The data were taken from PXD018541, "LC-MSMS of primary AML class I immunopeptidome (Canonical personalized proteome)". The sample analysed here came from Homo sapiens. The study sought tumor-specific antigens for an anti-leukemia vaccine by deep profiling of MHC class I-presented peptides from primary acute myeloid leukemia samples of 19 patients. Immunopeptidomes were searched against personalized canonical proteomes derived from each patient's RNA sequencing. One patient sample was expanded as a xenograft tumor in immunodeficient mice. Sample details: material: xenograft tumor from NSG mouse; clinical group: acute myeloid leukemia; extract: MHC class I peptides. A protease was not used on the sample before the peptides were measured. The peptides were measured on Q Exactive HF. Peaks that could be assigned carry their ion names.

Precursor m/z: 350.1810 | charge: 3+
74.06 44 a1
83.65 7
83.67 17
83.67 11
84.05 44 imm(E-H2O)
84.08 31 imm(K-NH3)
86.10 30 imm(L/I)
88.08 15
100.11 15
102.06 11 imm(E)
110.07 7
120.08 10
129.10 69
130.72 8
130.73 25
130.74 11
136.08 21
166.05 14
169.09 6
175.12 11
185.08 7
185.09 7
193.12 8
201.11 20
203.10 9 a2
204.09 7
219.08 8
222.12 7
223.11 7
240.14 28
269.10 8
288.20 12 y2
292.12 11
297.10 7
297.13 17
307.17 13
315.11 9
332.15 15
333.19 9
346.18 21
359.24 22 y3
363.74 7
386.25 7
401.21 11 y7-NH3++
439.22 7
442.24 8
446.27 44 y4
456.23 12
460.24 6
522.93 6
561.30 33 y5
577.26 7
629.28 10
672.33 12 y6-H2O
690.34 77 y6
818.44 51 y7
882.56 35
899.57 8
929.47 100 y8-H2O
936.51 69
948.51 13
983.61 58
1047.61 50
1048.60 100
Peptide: TEKEDSARL [0.99]
Mods: none
Calculated mass: 1047.5197 Da
Intensity explained: 38%
Bonds covered: 6 of 8
Source protein: Histone acetyltransferase KAT6B (KAT6B, Q8WYB5)
Location: 1397-1405
Measured neutral mass: 1047.521 Da
Residues the ladder does not order: T1-E2, R8-L9